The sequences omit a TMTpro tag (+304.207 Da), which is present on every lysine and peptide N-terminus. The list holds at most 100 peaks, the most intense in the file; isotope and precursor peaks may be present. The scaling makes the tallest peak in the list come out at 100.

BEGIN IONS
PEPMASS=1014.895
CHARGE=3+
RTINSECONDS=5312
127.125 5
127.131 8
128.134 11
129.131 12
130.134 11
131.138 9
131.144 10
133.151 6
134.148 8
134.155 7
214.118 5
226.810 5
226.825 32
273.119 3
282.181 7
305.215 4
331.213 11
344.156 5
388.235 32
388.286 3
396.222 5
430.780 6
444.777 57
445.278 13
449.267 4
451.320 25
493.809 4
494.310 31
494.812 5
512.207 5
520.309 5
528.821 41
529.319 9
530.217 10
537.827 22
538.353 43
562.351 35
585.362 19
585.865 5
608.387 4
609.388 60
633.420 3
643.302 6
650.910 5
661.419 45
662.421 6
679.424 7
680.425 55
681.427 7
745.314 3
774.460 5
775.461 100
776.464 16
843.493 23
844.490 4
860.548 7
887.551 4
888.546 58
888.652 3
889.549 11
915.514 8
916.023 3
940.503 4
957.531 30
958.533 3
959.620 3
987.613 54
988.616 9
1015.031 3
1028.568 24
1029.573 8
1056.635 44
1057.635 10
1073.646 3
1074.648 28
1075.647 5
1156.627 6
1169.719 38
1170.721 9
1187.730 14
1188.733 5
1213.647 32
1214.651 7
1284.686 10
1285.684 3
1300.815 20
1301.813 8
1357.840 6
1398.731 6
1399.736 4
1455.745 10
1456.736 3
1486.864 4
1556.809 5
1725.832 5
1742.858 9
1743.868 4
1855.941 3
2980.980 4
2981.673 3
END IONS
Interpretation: GSIVNIVSIIGETGNAGQANYAASK - high, 99%
Modified residues: only the fixed ones; Formula: C120[13C]14H222N32[15N]4O43; Matched intensity: 73%; Bonds covered: 23 of 24; From protein: 3-oxoacyl-[acyl-carrier-protein] reductase (B9G79_09045, A0A1Z3N8A1); Precursor neutral mass: 3041.663 Da
Interpreted peaks: reporter 127.125, reporter 127.131, reporter 128.134, reporter 129.131, reporter 130.134, reporter 131.138, reporter 131.144, reporter 133.151, reporter 134.148, reporter 134.155, internal VN 214.118, internal TGN 273.119, intact tag 305.215, internal TGNA 344.156, b2 449.267, y1 451.320, y2 538.353, b3 562.351, y3 609.388, a4 633.420, b4 661.419, b4 iso1 662.421, y4 680.425, y4 iso1 681.427, b5 775.461, b5 iso1 776.464, y5 843.493, y5 iso1 844.490, a6 860.548, b6 888.546, b6 iso1 889.549, y6-NH3 940.503, y6 957.531, y6 iso1 958.533, a7 959.620, b7 987.613, b7 iso1 988.616, y7 1028.568, y7 iso1 1029.573, b8-H2O 1056.635, b8-H2O iso1 1057.635, b8 1074.648, b8 iso1 1075.647, y8 1156.627, b9-H2O 1169.719, b9-H2O iso1 1170.721, b9 1187.730, b9 iso1 1188.733, y9 1213.647, y9 iso1 1214.651, y10 1284.686, y10 iso1 1285.684, b10 1300.815, b10 iso1 1301.813, b11 1357.840, y11 1398.731, y11 iso1 1399.736, y12 1455.745, y12 iso1 1456.736, b12 1486.864, y13 1556.809, y15-NH3 1725.832, y15 1742.858, y15 iso1 1743.868, y16 1855.941

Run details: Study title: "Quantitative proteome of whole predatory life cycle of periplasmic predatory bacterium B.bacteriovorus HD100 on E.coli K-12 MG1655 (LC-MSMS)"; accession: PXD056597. Sample source (organism): Bdellovibrio bacteriovorus HD100. Experimental condition: strain: HD100 and K-12 MG1655; material: cell pellet; genotype: wild type; medium: Ca/HEPES buffer. Protein digestion was performed with trypsin. The experiment used Orbitrap Fusion Lumos as its mass spectrometer.